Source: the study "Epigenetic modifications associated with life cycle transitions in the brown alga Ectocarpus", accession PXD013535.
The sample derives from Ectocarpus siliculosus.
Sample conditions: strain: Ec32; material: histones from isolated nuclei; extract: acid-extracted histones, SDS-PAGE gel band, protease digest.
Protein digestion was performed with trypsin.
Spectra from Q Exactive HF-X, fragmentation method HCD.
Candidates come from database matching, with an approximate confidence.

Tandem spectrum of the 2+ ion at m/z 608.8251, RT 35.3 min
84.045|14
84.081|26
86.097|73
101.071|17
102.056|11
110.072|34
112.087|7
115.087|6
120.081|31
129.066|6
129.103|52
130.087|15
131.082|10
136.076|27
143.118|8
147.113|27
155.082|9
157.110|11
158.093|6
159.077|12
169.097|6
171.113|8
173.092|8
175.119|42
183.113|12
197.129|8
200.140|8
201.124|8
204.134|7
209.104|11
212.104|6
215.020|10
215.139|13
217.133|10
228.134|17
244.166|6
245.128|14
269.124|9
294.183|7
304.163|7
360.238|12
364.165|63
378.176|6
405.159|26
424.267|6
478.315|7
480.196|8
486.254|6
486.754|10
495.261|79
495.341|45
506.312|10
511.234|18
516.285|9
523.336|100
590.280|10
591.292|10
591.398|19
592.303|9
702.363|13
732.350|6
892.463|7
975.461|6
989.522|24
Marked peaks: imm. K-NH3 (84.081); imm. L/I (86.097); imm. R-NH3 (112.087); imm. F (120.081); y1-H2O (129.103); y1-NH3 (130.087); y1 (147.113); a2 (200.140); b2 (228.134); int(NPG) (269.124); y3 (360.238); y9-H2O²⁺ (486.254); y9-NH3²⁺ (486.754); y9²⁺ (495.261); y8 (892.463); y9 (989.522)
Plausible peptides:
1) INPGNFVDGRK (90%)
PTMs: none
Molecular formula: C53H85N17O16
Precursor mass error: -0.3 ppm
Explained intensity: 36%
Cleavages seen: 4 of 10
From protein: 4-hydroxy-3-methylbut-2-en-1-yl diphosphate synthase (ferredoxin), chloroplastic (HDS, D7FRY5)
Location: 131-141
Organism: Ectocarpus siliculosus
Order not fixed by the main ion series: I1-N2, G4-D8, G9-R10